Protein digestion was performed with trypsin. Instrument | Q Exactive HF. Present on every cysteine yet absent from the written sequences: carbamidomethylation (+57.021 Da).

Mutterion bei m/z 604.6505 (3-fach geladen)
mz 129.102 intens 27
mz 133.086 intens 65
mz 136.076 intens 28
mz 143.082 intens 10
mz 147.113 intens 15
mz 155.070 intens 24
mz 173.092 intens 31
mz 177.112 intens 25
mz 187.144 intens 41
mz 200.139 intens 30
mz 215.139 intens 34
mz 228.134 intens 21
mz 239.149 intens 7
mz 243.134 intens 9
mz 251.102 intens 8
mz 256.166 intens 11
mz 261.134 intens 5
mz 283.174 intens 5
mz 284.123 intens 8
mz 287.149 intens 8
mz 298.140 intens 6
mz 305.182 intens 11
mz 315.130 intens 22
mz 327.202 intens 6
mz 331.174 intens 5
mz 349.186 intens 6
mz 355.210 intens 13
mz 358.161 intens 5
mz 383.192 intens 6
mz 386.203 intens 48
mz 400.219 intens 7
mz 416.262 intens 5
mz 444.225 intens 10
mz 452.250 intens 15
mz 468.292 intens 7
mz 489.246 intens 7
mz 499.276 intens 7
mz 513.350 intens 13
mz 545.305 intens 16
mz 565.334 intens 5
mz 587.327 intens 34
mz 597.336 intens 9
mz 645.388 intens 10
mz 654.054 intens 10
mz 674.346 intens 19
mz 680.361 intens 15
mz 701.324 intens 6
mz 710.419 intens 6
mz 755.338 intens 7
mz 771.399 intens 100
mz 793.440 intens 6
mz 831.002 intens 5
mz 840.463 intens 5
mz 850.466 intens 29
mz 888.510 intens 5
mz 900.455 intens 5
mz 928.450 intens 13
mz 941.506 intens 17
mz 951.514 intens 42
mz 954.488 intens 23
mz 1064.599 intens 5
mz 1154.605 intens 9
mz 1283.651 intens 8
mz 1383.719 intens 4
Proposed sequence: FGGNLPDAVGIPEEQLR
Posterior probability: 99%
Other candidates: none
Mods: none | Formula: C80H126N22O26 | Theoretical neutral mass: 1810.9214 Da | Share of listed intensity explained: 27% | Backbone bonds with an ion: 8 of 16 | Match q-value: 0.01
Matched peaks:
416.26	y3
545.31	y4
674.35	y5
771.40	y6
386.20	y6 2+
941.51	y8
489.25	b5
701.32	b7
928.45	b10
755.34	b8-NH3
900.46	a10
228.13	AVG internal
284.12	PDA internal
383.19	PDAV internal